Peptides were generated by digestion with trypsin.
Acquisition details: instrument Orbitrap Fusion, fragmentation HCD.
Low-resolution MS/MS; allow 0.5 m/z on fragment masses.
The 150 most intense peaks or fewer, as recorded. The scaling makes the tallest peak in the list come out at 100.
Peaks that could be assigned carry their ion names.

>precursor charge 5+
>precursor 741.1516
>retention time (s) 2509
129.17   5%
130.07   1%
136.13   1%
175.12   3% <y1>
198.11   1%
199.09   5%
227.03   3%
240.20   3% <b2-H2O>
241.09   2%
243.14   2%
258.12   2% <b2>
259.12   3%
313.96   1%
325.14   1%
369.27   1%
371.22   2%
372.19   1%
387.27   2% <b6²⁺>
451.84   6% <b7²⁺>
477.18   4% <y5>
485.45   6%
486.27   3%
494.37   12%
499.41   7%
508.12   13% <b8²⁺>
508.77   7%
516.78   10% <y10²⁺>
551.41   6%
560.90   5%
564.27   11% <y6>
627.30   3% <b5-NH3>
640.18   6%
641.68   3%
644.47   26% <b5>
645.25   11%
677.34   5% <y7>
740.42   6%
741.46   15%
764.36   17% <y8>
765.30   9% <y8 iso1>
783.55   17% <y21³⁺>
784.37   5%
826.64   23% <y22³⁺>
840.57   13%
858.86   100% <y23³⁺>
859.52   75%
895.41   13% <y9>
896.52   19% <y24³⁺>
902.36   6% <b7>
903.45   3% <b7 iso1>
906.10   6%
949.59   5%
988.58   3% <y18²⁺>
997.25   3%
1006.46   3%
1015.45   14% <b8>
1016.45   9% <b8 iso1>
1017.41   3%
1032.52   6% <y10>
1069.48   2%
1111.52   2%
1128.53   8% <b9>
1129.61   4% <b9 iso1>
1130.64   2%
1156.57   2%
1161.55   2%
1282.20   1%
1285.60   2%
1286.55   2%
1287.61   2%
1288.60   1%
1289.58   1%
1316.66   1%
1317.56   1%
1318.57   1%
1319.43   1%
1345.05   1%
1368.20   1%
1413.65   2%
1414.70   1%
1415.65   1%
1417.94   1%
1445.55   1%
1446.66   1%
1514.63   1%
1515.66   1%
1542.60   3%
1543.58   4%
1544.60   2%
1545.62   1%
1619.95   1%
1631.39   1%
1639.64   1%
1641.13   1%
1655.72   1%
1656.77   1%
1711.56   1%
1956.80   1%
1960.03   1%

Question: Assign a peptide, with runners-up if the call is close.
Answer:
1. KEKEEEELLPESERPEMLSEQEHMSISGSSAR - very strong

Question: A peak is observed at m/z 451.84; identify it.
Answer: What appears at m/z 451.84 is b7²⁺, namely the first 7 residues (KEKEEEE), charge 2+.

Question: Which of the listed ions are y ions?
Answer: y1, y5, y6, y7, y8, y9, y10, y18, y21, y22, y23 and y24.